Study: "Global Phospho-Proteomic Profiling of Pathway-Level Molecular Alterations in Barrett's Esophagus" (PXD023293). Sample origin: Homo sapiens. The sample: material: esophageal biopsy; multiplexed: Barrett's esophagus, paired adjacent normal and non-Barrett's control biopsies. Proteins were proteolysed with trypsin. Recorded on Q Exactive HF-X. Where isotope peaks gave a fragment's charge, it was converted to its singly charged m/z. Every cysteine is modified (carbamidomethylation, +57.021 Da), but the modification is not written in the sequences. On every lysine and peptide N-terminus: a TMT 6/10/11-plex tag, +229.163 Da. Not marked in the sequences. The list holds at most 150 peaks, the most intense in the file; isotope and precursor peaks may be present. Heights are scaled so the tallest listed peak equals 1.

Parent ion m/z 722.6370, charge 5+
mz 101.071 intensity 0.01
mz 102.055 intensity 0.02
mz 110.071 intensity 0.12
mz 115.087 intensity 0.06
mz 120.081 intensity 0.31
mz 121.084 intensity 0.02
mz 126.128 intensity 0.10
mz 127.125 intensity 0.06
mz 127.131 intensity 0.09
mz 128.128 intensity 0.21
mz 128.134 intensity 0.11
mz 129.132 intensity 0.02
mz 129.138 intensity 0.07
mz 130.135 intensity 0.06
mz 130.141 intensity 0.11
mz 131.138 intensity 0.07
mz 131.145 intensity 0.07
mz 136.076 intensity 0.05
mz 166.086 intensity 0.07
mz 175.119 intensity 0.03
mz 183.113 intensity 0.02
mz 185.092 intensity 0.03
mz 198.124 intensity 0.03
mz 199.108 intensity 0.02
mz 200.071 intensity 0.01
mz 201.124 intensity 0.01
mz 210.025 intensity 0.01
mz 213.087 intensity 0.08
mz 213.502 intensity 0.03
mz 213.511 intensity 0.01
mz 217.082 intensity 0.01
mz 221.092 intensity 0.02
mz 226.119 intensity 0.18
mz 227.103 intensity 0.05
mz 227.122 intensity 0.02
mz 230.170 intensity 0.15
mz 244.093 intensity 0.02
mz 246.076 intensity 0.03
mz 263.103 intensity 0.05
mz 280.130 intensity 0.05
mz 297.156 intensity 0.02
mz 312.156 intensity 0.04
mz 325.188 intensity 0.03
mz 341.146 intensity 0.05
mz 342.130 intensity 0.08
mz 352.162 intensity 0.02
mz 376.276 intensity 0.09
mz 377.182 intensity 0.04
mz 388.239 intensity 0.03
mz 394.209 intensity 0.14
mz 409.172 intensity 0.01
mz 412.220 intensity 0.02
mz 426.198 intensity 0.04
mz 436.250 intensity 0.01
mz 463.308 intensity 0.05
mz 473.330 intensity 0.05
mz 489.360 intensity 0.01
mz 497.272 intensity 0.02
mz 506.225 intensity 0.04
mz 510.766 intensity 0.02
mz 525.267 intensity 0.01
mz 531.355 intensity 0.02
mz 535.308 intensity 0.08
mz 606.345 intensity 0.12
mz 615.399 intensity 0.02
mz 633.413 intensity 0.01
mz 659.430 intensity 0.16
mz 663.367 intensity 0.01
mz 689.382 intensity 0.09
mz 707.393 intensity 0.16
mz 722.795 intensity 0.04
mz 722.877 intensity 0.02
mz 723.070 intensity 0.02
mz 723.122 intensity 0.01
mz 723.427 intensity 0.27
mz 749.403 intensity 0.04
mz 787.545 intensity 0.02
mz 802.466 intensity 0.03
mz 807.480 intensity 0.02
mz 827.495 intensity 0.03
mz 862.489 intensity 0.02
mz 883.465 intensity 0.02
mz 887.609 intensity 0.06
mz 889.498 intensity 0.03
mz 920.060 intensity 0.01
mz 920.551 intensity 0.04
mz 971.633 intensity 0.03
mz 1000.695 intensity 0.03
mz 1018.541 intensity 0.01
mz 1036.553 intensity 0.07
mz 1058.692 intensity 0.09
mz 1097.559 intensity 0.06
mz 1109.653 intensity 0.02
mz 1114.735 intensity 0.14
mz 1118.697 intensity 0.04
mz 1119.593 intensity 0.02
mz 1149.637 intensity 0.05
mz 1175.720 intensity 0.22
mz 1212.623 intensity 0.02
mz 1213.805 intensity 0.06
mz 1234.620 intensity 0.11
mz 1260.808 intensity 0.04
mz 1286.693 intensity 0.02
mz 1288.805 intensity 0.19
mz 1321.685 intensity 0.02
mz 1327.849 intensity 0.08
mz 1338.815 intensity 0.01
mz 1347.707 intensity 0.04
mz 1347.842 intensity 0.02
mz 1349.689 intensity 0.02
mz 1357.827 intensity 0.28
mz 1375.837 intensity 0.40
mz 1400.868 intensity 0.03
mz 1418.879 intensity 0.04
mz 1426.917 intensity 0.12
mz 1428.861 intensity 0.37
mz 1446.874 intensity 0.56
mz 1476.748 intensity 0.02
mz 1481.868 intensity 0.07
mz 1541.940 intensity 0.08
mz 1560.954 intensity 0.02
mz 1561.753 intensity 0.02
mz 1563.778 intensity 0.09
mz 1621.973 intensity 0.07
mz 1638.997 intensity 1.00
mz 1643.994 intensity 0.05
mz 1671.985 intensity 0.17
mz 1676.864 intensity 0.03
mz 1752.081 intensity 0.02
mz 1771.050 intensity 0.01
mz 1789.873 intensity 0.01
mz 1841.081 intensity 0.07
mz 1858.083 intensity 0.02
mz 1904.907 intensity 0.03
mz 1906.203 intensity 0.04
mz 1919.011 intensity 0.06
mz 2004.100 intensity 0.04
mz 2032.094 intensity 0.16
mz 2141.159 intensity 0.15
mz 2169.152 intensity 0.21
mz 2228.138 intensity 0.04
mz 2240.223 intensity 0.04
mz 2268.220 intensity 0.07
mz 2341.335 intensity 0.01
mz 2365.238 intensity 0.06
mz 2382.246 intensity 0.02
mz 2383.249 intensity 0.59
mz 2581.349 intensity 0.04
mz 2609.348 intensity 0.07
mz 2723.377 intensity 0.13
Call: VKTPSFGISAPQVSIPDVNVNLKGPK (99%)
Chemical formula: C154[13C]16H282N36[15N]4O44; Calculated mass: 3608.1477 Da; Precursor mass error: +0.3 ppm; Bond coverage: 20 of 25; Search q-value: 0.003; From protein: Neuroblast differentiation-associated protein AHNAK (AHNAK, Q09666); Residues: 5182-5207; Protein's organism: Homo sapiens; Neutral mass: 3608.149 Da
Fragment matches: 101.071 -> imm(Q), 120.081 -> imm(F), 121.084 -> imm(F) iso1, 126.128 -> reporter ion, 127.125 -> reporter ion, 127.131 -> reporter ion, 128.128 -> reporter ion, 128.134 -> reporter ion, 129.132 -> reporter ion, 129.138 -> reporter ion, 130.135 -> reporter ion, 130.141 -> reporter ion, 131.138 -> reporter ion, 131.145 -> reporter ion, 183.113 -> int(IS-H2O), 185.092 -> int(PS), 198.124 -> int(PQ-CO), 199.108 -> int(TP), 201.124 -> int(IS), 213.087 -> int(PD), 226.119 -> int(PQ), 227.122 -> int(PQ) iso1, 230.170 -> whole tag, 297.156 -> int(APQ), 312.156 -> int(PDV), 325.188 -> int(PQV), 376.276 -> y1, 412.220 -> int(PQVS), 426.198 -> int(PDVN), 473.330 -> y2, 525.267 -> int(PDVNV), 787.545 -> b3, 827.495 -> b12-H2O(2+), 887.609 -> y4, 920.060 -> y13(2+), 971.633 -> b5, 1000.695 -> y5, 1114.735 -> y6, 1118.697 -> b6, 1175.720 -> b7, 1213.805 -> y7, 1260.808 -> a8, 1288.805 -> b8, 1327.849 -> y8, 1347.842 -> a9, 1357.827 -> b9-H2O, 1375.837 -> b9, 1418.879 -> a10, 1426.917 -> y9, 1428.861 -> b10-H2O, 1446.874 -> b10, 1541.940 -> y10, 1621.973 -> y11-NH3, 1638.997 -> y11, 1643.994 -> a12, 1671.985 -> b12, 1752.081 -> y12, 1771.050 -> b13, 1858.083 -> b14